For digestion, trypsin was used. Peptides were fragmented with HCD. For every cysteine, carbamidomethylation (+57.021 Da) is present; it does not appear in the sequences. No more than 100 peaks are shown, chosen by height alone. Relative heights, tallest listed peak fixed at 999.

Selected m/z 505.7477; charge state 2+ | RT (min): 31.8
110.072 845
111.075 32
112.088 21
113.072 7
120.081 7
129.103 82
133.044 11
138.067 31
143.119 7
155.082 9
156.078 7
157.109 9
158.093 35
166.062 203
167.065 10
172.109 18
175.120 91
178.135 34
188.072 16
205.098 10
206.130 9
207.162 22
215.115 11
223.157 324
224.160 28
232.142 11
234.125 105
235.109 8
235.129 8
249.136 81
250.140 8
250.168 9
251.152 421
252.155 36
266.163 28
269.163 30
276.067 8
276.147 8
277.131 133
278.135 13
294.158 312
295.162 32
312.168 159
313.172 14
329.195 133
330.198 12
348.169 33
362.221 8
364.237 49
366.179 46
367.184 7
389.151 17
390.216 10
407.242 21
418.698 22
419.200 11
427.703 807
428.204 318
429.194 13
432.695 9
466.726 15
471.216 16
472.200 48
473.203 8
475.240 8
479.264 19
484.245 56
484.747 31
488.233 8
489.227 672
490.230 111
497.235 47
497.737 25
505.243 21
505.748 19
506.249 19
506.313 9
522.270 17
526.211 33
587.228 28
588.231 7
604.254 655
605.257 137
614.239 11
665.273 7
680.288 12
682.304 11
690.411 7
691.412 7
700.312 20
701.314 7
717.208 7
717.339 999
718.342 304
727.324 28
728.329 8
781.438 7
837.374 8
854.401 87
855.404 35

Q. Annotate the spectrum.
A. 175.120 (y1), 232.142 (y2), 329.195 (y3), 489.227 (y4), 604.254 (y5), 717.339 (y6), 854.401 (y7), 427.703 (y7++), 294.158 (b2), 407.242 (b3), 522.270 (b4), 682.304 (b5), 157.109 (y1-H2O), 158.093 (y1-NH3), 215.115 (y2-NH3), 312.168 (y3-NH3), 471.216 (y4-H2O), 472.200 (y4-NH3), 587.228 (y5-NH3), 700.312 (y6-NH3), 837.374 (y7-NH3), 276.147 (b2-H2O), 129.103 (a1), 266.163 (a2), 497.235 (precursor-NH3++), 505.748 (precursor++), 155.082 (internal-PG), 223.157 (internal-HL-CO), 251.152 (internal-HL), 276.067 (internal-DC), 366.179 (internal-HLD), 389.151 (internal-LDC), 526.211 (internal-HLDC), 110.072 (H immonium), 112.088 (R-NH3 immonium), 133.044 (C(cam) immonium), 111.075 (H immonium 13C), 224.160 (internal-HL-CO 13C), 252.155 (internal-HL 13C), 295.162 (b2 13C), 313.172 (y3-NH3 13C), 330.198 (y3 13C), 367.184 (internal-HLD 13C), 428.204 (y7++ 13C), 473.203 (y4-NH3 13C), 490.230 (y4 13C), 497.737 (precursor-NH3++ 13C), 506.249 (precursor++ 13C), 588.231 (y5-NH3 13C), 605.257 (y5 13C), 701.314 (y6-NH3 13C), 718.342 (y6 13C), 855.404 (y7 13C)

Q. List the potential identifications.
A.
- (carb)-IHLDCPGR - 0.99

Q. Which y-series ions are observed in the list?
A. y1, y2, y3, y4, y5, y6 and y7.